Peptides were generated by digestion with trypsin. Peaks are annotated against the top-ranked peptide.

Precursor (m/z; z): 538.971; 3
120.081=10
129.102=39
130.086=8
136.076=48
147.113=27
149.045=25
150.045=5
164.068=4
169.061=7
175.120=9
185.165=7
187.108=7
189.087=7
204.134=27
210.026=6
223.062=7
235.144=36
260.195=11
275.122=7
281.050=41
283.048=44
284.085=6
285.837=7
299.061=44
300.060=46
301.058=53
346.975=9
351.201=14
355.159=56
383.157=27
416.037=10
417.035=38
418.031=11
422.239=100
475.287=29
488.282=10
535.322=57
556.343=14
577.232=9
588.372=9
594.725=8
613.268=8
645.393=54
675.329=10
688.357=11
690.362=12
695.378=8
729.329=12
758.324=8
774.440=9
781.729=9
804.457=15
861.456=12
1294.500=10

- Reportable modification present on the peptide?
  Modifications to report: none.

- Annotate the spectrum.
  y1 (147.113), y2 (260.195), y5 (475.287), y6 (588.372), y7 (645.393), y8 (774.440), y9 (861.456), b5 (556.343), y1-H2O (129.102), y1-NH3 (130.086), y9-H2O++ (422.239)

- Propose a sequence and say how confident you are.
  KVINTPTSEGISGAIK
Confidence: near certain

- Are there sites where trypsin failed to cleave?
  Yes, 1: after K1.